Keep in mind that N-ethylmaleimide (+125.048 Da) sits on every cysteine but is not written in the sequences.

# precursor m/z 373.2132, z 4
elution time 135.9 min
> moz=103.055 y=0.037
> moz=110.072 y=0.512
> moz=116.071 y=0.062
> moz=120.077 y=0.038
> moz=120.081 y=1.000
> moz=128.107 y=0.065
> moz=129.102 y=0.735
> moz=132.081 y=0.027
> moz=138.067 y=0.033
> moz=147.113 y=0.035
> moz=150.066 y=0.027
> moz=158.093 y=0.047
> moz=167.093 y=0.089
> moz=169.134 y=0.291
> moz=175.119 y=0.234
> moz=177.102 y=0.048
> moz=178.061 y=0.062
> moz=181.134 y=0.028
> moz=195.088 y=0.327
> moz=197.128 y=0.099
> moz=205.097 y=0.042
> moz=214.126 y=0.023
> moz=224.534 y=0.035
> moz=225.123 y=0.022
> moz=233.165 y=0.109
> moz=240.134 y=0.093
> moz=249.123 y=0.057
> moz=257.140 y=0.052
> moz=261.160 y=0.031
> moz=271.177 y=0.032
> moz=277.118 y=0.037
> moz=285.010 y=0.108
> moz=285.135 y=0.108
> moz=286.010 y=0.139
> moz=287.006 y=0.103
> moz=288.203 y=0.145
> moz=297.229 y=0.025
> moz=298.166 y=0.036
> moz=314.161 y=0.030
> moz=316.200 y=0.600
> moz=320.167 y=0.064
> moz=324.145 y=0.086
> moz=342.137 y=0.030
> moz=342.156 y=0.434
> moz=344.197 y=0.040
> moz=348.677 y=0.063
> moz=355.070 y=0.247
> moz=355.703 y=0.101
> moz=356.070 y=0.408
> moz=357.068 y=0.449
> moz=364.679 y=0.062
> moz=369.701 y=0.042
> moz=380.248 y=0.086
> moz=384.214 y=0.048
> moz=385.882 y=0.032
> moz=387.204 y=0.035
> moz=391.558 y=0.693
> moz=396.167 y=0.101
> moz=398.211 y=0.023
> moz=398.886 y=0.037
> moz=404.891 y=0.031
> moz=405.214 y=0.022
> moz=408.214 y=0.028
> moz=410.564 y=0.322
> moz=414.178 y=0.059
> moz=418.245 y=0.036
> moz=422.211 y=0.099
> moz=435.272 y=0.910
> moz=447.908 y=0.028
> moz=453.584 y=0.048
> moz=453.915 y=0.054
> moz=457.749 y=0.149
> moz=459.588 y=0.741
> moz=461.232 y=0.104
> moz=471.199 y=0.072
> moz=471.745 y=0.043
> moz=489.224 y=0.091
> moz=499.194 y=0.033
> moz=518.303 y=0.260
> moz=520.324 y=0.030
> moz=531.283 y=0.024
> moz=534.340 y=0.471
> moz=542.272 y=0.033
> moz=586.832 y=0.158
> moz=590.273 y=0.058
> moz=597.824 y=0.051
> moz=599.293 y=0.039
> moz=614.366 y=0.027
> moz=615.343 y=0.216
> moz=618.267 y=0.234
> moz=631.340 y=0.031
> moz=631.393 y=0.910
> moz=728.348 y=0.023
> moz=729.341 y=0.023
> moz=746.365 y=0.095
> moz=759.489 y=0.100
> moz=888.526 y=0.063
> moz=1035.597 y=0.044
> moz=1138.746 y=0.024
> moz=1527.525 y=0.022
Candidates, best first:
1) IFGHFEKPVFLR, secure, 99%
Modified residues: none; Molecular formula: C74H108N18O15; Monoisotopic mass: 1488.8242 Da; Share of listed intensity explained: 67%; Backbone bonds with an ion: 11 of 11; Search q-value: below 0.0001; Source protein: Neuropathy target esterase sws (sws, Q9U969); Protein positions: 174-185; Taxon: Drosophila melanogaster; Precursor neutral mass: 1488.824 Da; Residues the ladder does not order: none
Peaks accounted for: imm H (110.072), imm F (120.081), y1-NH3 (158.093), GH-CO internal (167.093), PV-CO internal (169.134), y1 (175.119), FG-CO internal (177.102), GH internal (195.088), PV internal (197.128), FG internal (205.097), a2 (233.165), FE-CO internal (249.123), HF-CO internal (257.140), b2 (261.160), y2-NH3 (271.177), FE internal (277.118), HF internal (285.135), y2 (288.203), y5++ (316.200), FGH internal (342.156), PVF internal (344.197), y6++ (380.248), FEK-H2O internal (387.204), y9+++ (391.558), HFE-H2O internal (396.167), FEK internal (405.214), y10+++ (410.564), HFE internal (414.178), y3-NH3 (418.245), y3 (435.272), y11+++ (459.588), GHFE internal (471.199), FGHF internal (489.224), y8++ (518.303), y4 (534.340), HFEK internal (542.272), y9++ (586.832), y5-NH3 (614.366), y10++ (615.343), y5 (631.393), y6 (759.489), y7 (888.526), y8 (1035.597)

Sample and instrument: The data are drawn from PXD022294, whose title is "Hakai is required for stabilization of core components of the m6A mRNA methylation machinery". The material is from Drosophila melanogaster. Experimental condition: strain: S2R+; material: cells; genotype: control knockdown (lacZ dsRNA). Protein cleavage by trypsin. Note that the data were acquired on Q Exactive Plus with HCD fragmentation.